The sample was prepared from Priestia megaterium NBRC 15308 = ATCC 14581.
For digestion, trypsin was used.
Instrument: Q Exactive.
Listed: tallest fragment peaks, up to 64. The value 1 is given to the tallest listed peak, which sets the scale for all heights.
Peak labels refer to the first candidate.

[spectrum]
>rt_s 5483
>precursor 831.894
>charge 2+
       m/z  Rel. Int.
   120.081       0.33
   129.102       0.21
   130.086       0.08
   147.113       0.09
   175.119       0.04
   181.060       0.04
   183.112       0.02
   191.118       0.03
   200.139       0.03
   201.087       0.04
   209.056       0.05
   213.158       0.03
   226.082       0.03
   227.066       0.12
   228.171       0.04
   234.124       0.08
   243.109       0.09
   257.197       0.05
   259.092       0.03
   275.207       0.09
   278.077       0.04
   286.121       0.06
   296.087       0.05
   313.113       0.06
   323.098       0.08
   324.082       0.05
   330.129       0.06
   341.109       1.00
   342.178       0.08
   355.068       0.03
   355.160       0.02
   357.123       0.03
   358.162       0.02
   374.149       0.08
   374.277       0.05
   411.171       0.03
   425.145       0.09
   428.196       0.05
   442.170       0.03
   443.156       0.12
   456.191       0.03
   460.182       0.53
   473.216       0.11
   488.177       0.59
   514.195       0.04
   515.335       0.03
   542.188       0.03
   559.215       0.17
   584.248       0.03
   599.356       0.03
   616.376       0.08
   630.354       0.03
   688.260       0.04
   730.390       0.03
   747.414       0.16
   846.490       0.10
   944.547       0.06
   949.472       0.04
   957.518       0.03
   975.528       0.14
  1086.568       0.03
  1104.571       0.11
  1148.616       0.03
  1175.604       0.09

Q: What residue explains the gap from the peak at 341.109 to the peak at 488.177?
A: Gap 147.068: phenylalanine (F), residue mass 147.068.

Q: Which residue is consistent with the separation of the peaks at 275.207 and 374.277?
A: It works out to 99.070, which fits valine (V) (residue mass 99.068).

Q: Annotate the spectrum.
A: y1 +K at 147.11 | y2 +K at 275.21 | y3 +V at 374.28 | y5 +NQ at 616.38 | y6 +M at 747.41 | y7 +V at 846.49 | y8 +E at 975.53 | y9 +E at 1104.57 | y10 +A at 1175.60 | b2 +[-17.0265]-QD at 227.07 | b3 +N at 341.11 | b4 +F at 488.18 | b5 +A at 559.22 | b6 +E at 688.26 | y1-H2O at 129.10 | y1-NH3 at 130.09 | y2-H2O at 257.20 | y5-NH3 at 599.36 | y6-NH3 at 730.39 | y8-H2O at 957.52 | y9-H2O at 1086.57 | b2-H2O at 209.06 | b3-H2O at 323.10 | b3-NH3 at 324.08 | b5-NH3 at 542.19 | a3 at 313.11 | a4 at 460.18 | int AE at 201.09 | int VK at 228.17 | int NQ at 243.11 | int EE at 259.09 | int AEE at 330.13 | int NQV at 342.18 | int EEV at 358.16 | int MNQ at 374.15 | int VMNQ at 473.22 | imm(F) at 120.08

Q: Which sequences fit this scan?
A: [-17.0265]-QDNFAEEVMNQVKK
Match confidence: 99%
Runners-up: none

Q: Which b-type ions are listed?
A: b2, b3, b4, b5 and b6.

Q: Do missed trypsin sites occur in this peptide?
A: Missed cleavage count: 1; located after K13.